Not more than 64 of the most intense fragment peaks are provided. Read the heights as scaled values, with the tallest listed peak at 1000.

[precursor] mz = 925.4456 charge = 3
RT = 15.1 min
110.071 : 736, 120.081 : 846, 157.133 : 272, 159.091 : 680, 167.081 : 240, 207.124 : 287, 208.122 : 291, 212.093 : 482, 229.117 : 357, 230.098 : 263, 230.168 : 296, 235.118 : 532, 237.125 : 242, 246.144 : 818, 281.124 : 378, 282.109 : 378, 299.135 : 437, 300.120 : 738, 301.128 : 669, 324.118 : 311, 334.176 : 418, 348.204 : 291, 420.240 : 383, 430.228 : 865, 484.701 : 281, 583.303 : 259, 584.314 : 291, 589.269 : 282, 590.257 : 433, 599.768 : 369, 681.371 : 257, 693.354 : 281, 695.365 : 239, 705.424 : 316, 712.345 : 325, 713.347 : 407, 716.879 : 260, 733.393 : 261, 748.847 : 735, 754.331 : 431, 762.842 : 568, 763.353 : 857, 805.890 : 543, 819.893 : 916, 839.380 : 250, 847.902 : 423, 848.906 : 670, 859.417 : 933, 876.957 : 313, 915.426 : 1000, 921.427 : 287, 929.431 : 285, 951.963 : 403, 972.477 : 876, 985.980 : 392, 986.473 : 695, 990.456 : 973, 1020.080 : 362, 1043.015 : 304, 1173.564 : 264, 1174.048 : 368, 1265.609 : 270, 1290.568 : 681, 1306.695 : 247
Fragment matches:
y(2)+ +NL	246.144
y(4)+ +PS	430.228
y(5)+ +C[+57.0215]	590.257
b(1)+ +[+304.2071]-D	420.240
b(2)+ +Y	583.303
b(3)+ +E	712.345
b(4)+ +F	859.417
b(5)+ +M	990.456
b(7)+ +WN	1290.568
b(9)++ +PH	762.842
b(11)++ +LG	847.902
b(12)++ +Y	929.431
b(13)++ +I	985.980
y(2)-NH3+	229.117
b(9)-NH3++	754.331
b(11)-NH3++	839.380
PSN-H2O internal	281.124
PSN internal	299.135
LGY internal	334.176
PHL internal	348.204
PHLGYI internal	681.371
imm(H)	110.071
imm(F)	120.081
imm(W)	159.091
Proposed peptide: [+304.2071]-DYEFMWNPHLGYILTC[+57.0215]PSNL
Confidence in the match: 0.99
Calculated monoisotopic mass: 2773.3205 Da | Protein: Creatine kinase B-type (CKB, P12277) | Residues: 268-287 | Protein's organism: Homo sapiens | Neutral mass: 2773.315 Da | Residues the ladder does not order: W6-N7, P8-H9, L10-G11, L14-T15, P17-S18, N19-L20

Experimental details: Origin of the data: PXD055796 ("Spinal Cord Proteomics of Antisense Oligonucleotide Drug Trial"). The biological source of the sample is Homo sapiens. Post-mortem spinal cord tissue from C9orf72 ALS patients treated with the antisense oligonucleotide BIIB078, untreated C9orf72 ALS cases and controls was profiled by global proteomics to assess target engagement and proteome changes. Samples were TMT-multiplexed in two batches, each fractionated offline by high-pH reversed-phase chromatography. Recorded for this sample: run type: fraction series; material: spinal cord tissue; extract: high-pH reversed-phase peptide fraction; fraction: 06. For digestion, trypsin was used. MS2 spectra: HCD, acquired on Orbitrap Astral.